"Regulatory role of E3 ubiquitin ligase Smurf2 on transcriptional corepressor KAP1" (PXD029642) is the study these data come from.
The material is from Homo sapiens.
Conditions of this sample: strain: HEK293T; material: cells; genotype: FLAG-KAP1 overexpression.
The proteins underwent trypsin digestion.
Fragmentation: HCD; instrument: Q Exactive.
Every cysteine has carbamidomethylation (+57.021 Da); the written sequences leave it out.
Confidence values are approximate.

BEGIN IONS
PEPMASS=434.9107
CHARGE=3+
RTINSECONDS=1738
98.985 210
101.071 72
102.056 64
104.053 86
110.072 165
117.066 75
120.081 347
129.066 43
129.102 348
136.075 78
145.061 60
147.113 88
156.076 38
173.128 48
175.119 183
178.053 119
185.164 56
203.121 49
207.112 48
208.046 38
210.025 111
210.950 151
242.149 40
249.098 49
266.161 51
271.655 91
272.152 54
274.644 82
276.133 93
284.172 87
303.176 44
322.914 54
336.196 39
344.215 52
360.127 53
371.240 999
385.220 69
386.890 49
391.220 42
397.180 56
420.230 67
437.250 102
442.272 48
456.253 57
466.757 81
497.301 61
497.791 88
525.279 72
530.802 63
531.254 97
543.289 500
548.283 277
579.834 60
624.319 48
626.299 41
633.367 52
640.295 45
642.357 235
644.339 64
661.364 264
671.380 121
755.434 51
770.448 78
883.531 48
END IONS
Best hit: KGSFQIVSATHK
Certainty: very high, 99%
Modifications: none | Molecular formula: C58H95N17O17 | Monoisotopic mass: 1301.7092 Da | Mass error: +0.8 ppm | Bonds covered: 8 of 11 | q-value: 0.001 | Source protein: Zinc finger protein 354A (ZNF354A, O60765) | Taxon: Homo sapiens | Precursor neutral mass: 1301.710 Da
Peak assignments: Q immonium = 101.07; H immonium = 110.07; F immonium = 120.08; y1-H2O = 129.10; y1 = 147.11; y2-H2O = 266.16; y5^2 = 272.15; b5^2 = 274.64; y2 = 284.17; y3 = 385.22; int SATH = 397.18; b4 = 420.23; y4 = 456.25; y5-H2O = 525.28; b5-NH3 = 531.25; y5 = 543.29; b5 = 548.28; y6 = 642.36; b6-NH3 = 644.34; b6 = 661.36; y7 = 755.43